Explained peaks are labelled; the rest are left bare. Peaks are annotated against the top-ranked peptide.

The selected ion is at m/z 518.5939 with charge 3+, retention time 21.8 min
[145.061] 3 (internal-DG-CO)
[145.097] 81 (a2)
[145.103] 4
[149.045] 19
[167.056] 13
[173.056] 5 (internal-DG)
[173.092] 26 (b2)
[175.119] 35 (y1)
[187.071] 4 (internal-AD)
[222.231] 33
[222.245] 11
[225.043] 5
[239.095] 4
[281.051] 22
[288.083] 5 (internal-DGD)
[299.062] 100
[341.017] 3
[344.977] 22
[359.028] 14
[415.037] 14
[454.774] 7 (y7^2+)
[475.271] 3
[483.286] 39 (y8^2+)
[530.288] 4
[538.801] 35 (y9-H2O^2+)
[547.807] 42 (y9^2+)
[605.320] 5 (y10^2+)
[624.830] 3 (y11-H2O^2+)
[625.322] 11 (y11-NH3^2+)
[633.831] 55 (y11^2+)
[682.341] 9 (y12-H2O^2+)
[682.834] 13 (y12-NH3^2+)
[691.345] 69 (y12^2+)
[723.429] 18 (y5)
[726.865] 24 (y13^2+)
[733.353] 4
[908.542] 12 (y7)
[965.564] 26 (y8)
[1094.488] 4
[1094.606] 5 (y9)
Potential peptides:
1. TADGDEGGKH[Carbamidomethyl]QLIR | 70%
2. none of these | 30%
Neutral mass: 1552.760 Da

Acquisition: The sample originates from Cajanus cajan. Sample details: material: leaf. The proteins had been digested by trypsin. Spectrometer: Q Exactive HF.